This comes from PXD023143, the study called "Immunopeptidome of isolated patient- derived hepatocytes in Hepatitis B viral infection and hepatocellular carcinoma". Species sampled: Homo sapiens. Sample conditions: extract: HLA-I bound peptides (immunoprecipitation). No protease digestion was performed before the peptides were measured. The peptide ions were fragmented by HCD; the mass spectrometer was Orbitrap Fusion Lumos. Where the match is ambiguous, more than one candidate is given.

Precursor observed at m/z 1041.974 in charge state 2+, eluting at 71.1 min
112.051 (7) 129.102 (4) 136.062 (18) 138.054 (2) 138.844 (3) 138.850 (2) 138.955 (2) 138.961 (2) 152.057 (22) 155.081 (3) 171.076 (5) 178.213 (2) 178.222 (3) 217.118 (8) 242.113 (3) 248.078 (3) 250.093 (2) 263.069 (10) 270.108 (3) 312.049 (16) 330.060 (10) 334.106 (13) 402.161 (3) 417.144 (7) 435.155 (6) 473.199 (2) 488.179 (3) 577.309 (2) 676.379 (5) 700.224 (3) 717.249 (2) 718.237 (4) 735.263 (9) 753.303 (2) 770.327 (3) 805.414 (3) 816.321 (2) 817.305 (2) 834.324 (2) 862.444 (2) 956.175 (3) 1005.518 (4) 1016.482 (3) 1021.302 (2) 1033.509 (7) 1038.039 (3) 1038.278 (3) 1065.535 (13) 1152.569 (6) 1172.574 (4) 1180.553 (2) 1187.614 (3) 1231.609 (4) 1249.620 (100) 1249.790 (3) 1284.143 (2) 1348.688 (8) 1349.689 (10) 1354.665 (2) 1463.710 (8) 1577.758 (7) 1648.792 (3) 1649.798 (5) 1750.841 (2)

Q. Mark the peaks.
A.
- 217.12: y2 +PT
- 577.31: y5 +RGF
- 676.38: y6 +V
- 805.41: y7 +E
- 1065.54: y9 +PY
- 1152.57: y10 +S
- 1249.62: y11 +P
- 1348.69: y12 +V
- 1463.71: y13 +D
- 1577.76: y14 +N
- 1648.79: y15 +A
- 263.07: b2 +M(+15.99)D
- 334.11: b3 +A
- 435.16: b4 +T
- 735.26: b7 +AND
- 834.32: b8 +V
- 1231.61: y11-18
- 270.11: b3-64
- 417.14: b4-18
- 488.18: b5-18
- 717.25: b7-18
- 718.24: b7-17
- 770.33: b8-64
- 816.32: b8-18
- 817.31: b8-17
- 402.16: internal TAND
- 1349.69: y12+i
- 1649.80: y15+i

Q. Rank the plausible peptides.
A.
- M(+15.99)DATANDVPSPYEVRGFPT [confident, 99%]